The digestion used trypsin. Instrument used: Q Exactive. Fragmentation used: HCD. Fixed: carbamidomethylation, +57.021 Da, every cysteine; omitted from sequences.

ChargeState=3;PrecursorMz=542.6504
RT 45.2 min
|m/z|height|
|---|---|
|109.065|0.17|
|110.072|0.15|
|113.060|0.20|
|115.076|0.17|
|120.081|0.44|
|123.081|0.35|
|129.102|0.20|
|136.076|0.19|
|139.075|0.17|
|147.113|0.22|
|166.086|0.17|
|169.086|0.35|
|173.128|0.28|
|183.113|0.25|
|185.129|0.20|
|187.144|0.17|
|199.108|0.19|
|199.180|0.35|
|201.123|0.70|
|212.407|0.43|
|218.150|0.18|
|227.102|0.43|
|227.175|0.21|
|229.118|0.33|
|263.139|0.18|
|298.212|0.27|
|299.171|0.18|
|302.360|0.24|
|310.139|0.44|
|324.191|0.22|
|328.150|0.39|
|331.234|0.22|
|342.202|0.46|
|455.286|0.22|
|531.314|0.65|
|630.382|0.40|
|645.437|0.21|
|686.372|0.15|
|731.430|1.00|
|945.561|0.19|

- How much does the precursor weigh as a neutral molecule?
  With 1.00728 as the proton mass, (m/z − 1.00728) × 3 = 1624.929 Da.

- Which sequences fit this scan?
  1) EVLIPETITVAELAK | almost certain, 99%

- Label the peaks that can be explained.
  129.102 y1-H2O, 147.113 y1, 185.129 int LA, 199.108 int PE-CO, 199.180 int LI-CO, 201.123 a2, 218.150 y2, 227.102 int PE, 227.175 int LI, 229.118 b2, 310.139 int PET-H2O, 324.191 b3-H2O, 328.150 int PET, 331.234 y3, 342.202 b3, 455.286 b4, 531.314 y5, 630.382 y6, 731.430 y7, 945.561 y9

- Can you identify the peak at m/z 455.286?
  m/z 455.286 is labelled b4, which refers to the first 4 residues (EVLI), charge 1+.